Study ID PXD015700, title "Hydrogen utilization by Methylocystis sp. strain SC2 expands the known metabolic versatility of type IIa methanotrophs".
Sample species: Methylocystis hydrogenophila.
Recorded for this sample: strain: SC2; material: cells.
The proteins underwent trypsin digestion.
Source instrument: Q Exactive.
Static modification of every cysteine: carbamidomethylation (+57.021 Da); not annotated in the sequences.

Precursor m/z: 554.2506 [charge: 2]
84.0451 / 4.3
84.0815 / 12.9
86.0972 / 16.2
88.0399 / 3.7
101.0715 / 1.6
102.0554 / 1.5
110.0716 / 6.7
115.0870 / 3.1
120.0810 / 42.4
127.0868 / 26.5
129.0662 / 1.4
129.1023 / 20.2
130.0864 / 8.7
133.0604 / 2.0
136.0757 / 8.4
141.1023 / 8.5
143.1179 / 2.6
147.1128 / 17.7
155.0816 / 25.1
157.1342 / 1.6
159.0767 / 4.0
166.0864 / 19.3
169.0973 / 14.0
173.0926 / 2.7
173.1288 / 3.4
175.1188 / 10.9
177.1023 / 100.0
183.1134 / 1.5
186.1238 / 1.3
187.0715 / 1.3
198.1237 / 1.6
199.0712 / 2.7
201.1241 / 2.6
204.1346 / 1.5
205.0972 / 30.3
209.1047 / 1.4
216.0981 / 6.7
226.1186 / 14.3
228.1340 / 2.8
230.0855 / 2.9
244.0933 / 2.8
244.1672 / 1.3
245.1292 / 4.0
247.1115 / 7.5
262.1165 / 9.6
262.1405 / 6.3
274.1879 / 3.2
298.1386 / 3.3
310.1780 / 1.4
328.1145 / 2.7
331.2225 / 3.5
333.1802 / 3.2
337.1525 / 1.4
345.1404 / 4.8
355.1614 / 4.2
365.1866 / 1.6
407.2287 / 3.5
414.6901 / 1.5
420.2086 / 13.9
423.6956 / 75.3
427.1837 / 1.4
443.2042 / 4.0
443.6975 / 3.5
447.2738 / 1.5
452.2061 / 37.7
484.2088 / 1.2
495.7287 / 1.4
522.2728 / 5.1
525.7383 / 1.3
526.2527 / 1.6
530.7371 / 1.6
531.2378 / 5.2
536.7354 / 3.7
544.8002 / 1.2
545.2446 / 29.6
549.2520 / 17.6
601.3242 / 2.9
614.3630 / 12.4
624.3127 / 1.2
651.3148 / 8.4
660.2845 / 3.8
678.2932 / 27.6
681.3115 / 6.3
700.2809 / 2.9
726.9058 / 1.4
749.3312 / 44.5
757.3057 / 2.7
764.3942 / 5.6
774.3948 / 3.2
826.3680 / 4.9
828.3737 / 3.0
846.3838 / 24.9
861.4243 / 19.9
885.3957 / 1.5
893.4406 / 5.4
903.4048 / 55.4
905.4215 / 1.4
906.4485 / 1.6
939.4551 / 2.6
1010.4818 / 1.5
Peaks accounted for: 84.0451 -> E-H2O immonium, 84.0815 -> K-NH3 immonium, 88.0399 -> D immonium, 102.0554 -> E immonium, 120.0810 -> F immonium, 127.0868 -> int. GP-CO, 129.1023 -> y(1)-H2O, 130.0864 -> y(1)-NH3, 141.1023 -> int. PA-CO, 147.1128 -> y(1), 155.0816 -> int. GP, 159.0767 -> int. SA, 169.0973 -> int. PA, 177.1023 -> a(2), 187.0715 -> int. AD, 205.0972 -> b(2), 226.1186 -> int. GPA, 262.1165 -> b(3), 262.1405 -> y(2), 298.1386 -> int. PAE, 333.1802 -> y(3), 355.1614 -> int. GPAE, 414.6901 -> y(8)-H2O++, 420.2086 -> y(4), 423.6956 -> y(8)++, 427.1837 -> int. PAEE, 443.2042 -> y(9)-H2O++, 443.6975 -> y(9)-NH3++, 452.2061 -> y(9)++, 525.7383 -> y(10)++, 531.2378 -> y(5)-H2O, 545.2446 -> precursor-H2O++, 549.2520 -> y(5), 660.2845 -> y(6)-H2O, 678.2932 -> y(6), 749.3312 -> y(7), 828.3737 -> y(8)-H2O, 846.3838 -> y(8), 885.3957 -> y(9)-H2O, 903.4048 -> y(9)
Candidate sequences:
  GFGPAEESADK	0.99
Calculated mass: 1106.4880 Da | Bond coverage: 10 of 10 | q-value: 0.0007 | Protein: 1-deoxy-D-xylulose-5-phosphate synthase (dxs, A0ABX6EKD8) | Observed mass: 1106.487 Da | Order not fixed by the main ion series: none
Probable co-eluting peptide: TNELSQASMK (2+, m/z 554.77): 216.0981 -> b(2), 345.1404 -> b(3), 365.1866 -> y(3), 651.3148 -> y(6), 764.3942 -> y(7), 893.4406 -> y(8)